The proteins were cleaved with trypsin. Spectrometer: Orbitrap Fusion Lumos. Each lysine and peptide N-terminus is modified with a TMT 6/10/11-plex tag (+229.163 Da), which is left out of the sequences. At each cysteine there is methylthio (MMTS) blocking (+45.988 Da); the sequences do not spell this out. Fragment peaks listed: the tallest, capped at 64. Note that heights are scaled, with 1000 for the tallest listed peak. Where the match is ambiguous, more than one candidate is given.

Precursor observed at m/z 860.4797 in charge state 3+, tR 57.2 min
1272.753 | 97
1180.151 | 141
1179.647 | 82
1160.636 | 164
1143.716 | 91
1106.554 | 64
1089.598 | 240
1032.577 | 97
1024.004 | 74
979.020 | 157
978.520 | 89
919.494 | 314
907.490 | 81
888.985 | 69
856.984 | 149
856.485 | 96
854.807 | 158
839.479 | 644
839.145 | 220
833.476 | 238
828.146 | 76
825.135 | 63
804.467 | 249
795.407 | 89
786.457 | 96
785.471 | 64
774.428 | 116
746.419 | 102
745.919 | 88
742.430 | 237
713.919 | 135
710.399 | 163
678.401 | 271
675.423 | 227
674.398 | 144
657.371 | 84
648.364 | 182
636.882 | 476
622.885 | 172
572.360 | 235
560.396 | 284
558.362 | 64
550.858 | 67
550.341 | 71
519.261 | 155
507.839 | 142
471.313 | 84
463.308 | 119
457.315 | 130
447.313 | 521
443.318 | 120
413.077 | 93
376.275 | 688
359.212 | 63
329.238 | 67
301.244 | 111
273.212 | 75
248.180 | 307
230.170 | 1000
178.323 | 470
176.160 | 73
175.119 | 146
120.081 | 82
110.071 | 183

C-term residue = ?
Lysine, written K.

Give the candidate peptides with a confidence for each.
- VKNLTEEM(ox)AGLDEN(deam)IAK (99%)

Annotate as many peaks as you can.
230.17  cleaved tag
376.28  y1
839.48  precursor-CH4SO+++ M+1
447.31  y2
636.88  b7++
919.49  y6
560.40  y3
804.47  y5
1089.60  y8
572.36  b6++
675.42  y4
839.15  precursor-CH4SO+++
1160.64  y9
710.40  b8++
854.81  precursor-NH3+++
507.84  b5++
457.32  b4++
774.43  b10++
301.24  a1
746.42  b9++ M+1
1032.58  y7
1272.75  b7
786.46  y5-H2O
1143.72  b6
745.92  b9++
329.24  b1

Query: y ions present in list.
y1, y2, y3, y4, y5, y6, y7, y8 and y9.

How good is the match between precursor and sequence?
The computed m/z is 860.4784; the error is therefore +1.6 ppm.

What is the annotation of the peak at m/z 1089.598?
m/z 1089.598 represents y8, namely the last 8 residues (GLDENIAK), charge 1+.

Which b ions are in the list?
b1, b4, b5, b6, b7, b8, b9 and b10.